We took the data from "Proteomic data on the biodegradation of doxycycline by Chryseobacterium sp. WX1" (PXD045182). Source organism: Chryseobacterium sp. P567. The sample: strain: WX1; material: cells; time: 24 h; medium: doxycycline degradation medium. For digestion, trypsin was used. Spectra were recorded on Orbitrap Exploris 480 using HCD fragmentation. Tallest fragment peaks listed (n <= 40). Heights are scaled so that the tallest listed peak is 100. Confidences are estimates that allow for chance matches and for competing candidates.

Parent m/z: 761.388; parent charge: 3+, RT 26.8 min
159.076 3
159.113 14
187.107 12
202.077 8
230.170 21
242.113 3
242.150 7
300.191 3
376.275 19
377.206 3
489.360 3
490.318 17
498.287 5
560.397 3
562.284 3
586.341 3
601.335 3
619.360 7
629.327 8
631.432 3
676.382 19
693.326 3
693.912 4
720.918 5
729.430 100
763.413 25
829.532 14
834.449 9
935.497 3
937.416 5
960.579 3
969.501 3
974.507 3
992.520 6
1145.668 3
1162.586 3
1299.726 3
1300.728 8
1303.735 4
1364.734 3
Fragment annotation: 376.275 [y(1)+ +K[TMT6plex]]; 490.318 [y(2)+ +N]; 619.360 [y(3)+ +E]; 676.382 [y(4)+ +G]; 763.413 [y(5)+ +S]; 834.449 [y(6)+ +A]; 935.497 [y(7)+ +T]; 992.520 [y(8)+ +G]; 187.107 [b(2)+ +SV]; 300.191 [b(3)+ +L]; 629.327 [b(6)+ +QNS]; 974.507 [y(8)-H2O+]; 1162.586 [y(10)-H2O+]; 159.113 [a(2)+]; 230.170 [cleaved tag]
Putative peptide: SVLQNSGTALMSTGTASGENK[TMT6plex] (99%)
Modifications: a TMT 6/10/11-plex tag on K21 | Elemental formula: C90[13C]4H161N26[15N]O36S | Calculated mass: 2281.1423 Da | Matched intensity: 45% | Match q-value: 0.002 | Residues whose order the peaks leave open: S1-V2, Q4-S6, G7-T13